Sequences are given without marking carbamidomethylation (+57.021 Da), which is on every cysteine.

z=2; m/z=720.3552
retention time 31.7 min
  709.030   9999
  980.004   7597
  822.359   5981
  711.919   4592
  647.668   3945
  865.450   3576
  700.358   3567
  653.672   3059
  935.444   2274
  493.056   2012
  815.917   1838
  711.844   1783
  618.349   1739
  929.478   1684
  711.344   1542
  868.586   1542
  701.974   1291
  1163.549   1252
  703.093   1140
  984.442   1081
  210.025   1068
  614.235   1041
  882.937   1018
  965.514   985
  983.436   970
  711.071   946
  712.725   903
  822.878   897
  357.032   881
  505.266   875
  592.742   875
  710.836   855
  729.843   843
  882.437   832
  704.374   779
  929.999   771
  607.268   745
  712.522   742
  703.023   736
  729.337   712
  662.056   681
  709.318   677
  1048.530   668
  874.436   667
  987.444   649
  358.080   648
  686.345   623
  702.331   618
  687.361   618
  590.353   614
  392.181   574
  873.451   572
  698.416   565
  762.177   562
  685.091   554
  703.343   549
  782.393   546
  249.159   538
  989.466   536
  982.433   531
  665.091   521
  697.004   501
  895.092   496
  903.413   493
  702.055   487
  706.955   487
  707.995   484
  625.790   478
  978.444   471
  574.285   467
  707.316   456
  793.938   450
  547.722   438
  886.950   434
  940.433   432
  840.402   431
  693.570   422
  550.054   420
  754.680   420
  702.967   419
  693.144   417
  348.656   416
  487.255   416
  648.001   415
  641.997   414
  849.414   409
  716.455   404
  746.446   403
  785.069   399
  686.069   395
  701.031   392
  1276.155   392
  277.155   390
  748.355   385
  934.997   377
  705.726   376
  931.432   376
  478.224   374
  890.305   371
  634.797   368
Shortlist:
1. YLDLITNEDSTR: 99%
Calculated monoisotopic mass: 1438.6940 Da | Share of listed intensity explained: 18% | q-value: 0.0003 | Stretches of unproven order: Y1-L2, T6-N7, D9-R12
Interpreted peaks:
478.224 y4
607.268 y5
822.359 y7
935.444 y8
1048.530 y9
1163.549 y10
277.155 b2
392.181 b3
505.266 b4
618.349 b5
487.255 b4-H2O
249.159 a2
590.353 a5
711.344 precursor-H2O++
711.844 precursor-NH3++

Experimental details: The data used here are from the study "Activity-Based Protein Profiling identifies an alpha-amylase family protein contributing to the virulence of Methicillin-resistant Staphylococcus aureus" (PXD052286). Species of origin: Staphylococcus aureus. Sample conditions: strain: USA300 JE2; material: cells; medium: tryptic soy agar with 100 mM MgCl2; time: 24 h growth; extract: streptavidin enrichment of probe-labelled proteins. The proteins were cleaved with trypsin. Mass spectrometer LTQ Orbitrap, fragmentation CID.